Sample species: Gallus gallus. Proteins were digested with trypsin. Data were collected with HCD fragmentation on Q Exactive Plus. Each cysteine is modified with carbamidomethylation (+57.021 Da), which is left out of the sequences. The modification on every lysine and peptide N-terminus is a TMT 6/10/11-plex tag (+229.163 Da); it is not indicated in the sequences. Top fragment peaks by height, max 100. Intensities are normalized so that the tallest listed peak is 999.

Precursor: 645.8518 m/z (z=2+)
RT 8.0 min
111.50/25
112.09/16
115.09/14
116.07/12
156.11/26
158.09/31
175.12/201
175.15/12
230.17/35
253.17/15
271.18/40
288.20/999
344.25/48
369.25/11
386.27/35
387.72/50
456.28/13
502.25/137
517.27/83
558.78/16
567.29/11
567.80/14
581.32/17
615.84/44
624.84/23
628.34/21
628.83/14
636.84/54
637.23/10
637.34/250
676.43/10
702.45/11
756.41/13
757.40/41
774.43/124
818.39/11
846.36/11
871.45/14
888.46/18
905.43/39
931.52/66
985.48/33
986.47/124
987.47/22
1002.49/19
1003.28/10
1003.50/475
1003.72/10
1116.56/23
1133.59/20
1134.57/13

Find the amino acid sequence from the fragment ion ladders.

The precursor ion (m/z 645.8518, charge 2+) has a neutral mass of 1289.689 Da.

y-ion series, C-terminus onward, starting at 19.018 (water plus a proton):
y1 175.12: +156.10 = R
y2 288.20: +113.08 = L/I
y4 517.27: +229.07 = a gap, perhaps D + N
y? 818.39: +301.12 = a gap, perhaps D + W
y? 905.43: +87.04 = S
MH+ minus the last y ion: 385.27 = R with the terminal +229.16

b ladder as read from the N-terminus, with a proton (1.007) as the base:
b1 386.27: +385.26 = R with the terminal +229.16
b? 774.43: +388.16 = an unresolved gap
b? 888.46: +114.03 = N
b? 1003.50: +115.04 = D
Final b -> MH+ less water: 269.19 = a gap, perhaps L/I + R

These steps get as far as RS[gap 301.12]NDLR, leaving the gaps open. Each L may be isoleucine.

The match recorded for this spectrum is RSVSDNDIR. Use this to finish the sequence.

301.12 Da is VSD, whose residues add up to 301.127.
Calculated mass 1289.689 Da; observed 1289.689 Da.

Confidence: very strong
Fragment assignments: y1+ = 175.12; y2+ = 288.20; y4+ = 517.27; y7+ = 818.39; y8+ = 905.43; b1+ = 386.27; b5+ = 774.43; b5++ = 387.72; b6+ = 888.46; b7+ = 1003.50; b7++ = 502.25; y1-NH3+ = 158.09; y2-NH3+ = 271.18; b2-NH3+ = 456.28; b5-NH3+ = 757.40; b6-NH3+ = 871.45; b7-H2O+ = 985.48; b7-NH3+ = 986.47; parent-H2O++ = 636.84; parent-NH3++ = 637.34; imm R-NH3 = 112.09; tag ion = 230.17